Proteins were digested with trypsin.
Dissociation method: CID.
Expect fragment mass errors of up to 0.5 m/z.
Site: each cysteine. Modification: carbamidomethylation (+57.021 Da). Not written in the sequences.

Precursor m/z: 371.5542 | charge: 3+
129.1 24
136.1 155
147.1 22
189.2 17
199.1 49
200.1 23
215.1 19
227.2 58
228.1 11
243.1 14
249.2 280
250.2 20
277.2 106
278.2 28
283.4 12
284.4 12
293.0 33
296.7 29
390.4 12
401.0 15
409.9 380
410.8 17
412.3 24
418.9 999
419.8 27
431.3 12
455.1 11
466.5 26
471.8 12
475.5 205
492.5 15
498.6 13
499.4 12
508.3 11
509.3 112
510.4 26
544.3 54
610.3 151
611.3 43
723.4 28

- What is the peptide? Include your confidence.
  YLLLTPHQK, 99%

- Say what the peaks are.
  147.1 (y1); 412.3 (y3); 509.3 (y4); 610.3 (y5); 723.4 (y6); 418.9 (y7 2+); 475.5 (y8 2+); 277.2 (b2); 129.1 (y1-H2O); 296.7 (y5-H2O 2+); 409.9 (y7-H2O 2+); 249.2 (a2); 136.1 (immonium Y); 510.4 (y4 isotope); 611.3 (y5 isotope)

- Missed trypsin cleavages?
  None.

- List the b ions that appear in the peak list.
  b2.